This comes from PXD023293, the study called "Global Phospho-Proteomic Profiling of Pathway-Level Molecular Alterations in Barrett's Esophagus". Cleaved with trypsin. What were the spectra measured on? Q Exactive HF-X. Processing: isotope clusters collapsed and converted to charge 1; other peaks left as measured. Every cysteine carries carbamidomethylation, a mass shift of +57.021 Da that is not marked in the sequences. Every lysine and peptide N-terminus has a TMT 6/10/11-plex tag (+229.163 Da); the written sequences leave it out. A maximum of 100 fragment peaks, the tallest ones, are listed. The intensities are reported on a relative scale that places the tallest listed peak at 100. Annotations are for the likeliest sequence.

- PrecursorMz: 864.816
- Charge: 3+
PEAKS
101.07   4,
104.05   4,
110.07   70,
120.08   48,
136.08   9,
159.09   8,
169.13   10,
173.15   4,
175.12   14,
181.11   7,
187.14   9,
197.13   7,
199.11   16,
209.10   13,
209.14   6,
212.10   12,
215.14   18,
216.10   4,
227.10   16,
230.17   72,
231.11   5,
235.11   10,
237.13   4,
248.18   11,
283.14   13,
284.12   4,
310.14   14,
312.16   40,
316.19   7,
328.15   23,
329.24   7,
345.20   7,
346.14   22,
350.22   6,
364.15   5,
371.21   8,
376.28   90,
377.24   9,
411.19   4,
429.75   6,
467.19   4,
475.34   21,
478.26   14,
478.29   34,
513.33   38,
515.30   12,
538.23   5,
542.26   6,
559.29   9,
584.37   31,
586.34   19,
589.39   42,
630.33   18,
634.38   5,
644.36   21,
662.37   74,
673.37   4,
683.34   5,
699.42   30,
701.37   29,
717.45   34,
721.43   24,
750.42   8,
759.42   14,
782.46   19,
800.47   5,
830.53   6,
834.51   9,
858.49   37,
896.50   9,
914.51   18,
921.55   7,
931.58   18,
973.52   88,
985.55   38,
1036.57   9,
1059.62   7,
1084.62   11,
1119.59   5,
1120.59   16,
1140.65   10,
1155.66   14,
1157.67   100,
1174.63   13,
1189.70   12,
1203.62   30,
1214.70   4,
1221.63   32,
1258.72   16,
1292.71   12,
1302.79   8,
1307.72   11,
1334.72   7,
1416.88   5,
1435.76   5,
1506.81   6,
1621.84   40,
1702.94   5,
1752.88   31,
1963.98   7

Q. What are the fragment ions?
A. 101.07 imm Q; 120.08 imm F; 169.13 internal PV-CO; 187.14 internal TI-CO; 197.13 internal PV; 199.11 internal TP; 215.14 internal TI; 227.10 internal PE; 230.17 whole tag; 310.14 internal TPE-H2O; 312.16 internal PVD; 316.19 internal TIT; 328.15 internal TPE; 346.14 internal DFT-H2O; 364.15 internal DFT; 376.28 y1; 377.24 b1; 475.34 y2; 478.29 b2; 589.39 y3; 634.38 a4; 644.36 b4-H2O; 662.37 b4; 673.37 y16^3; 683.34 internal PETLQN; 717.45 y4; 759.42 b5; 830.53 y5; 858.49 b6; 931.58 y6; 973.52 b7; 1120.59 b8; 1140.65 y8-NH3; 1157.67 y8; 1203.62 b9-H2O; 1221.63 b9; 1258.72 y9; 1334.72 b10; 1435.76 b11

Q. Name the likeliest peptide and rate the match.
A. FTPSPVDFTITPETLQNVK
Chance of being right: 99%
Runners-up: none